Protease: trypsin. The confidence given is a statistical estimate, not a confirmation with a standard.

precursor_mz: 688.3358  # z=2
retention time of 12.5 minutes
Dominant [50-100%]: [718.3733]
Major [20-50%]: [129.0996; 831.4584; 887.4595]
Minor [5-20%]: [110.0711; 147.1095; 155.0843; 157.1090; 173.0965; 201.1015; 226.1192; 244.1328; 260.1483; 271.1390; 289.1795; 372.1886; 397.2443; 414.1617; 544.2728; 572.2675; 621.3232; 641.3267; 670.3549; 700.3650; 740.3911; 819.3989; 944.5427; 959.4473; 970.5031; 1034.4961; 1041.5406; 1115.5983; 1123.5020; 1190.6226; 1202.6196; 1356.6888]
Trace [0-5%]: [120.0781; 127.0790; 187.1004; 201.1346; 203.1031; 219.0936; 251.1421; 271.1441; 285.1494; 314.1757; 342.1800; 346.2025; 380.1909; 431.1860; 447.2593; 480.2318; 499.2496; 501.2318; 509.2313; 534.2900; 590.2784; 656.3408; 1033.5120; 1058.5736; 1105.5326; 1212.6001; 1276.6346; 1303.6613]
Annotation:
immonium H: 110.0711
immonium F: 120.0781
b3: 271.1390
b4: 342.1800
y5: 641.3267
precursor-CH4SO++: 656.3408
y6: 740.3911
y7: 887.4595
y8-CH4SO: 970.5031
y8: 1034.4961
y9-CH4SO: 1041.5406
y9: 1105.5326
y11-CH4SO: 1212.6001
Leading candidate: VGNAM[+15.9949]FVDEHLK
Conf.: 85%
Modified residues: oxidation on M5
Formula: C60H94N16O19S
Precursor mass error: -2.3 ppm
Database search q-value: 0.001
Specificity: one end was not made by the enzyme
Residues the ladder does not order: V1-N3, D8-K12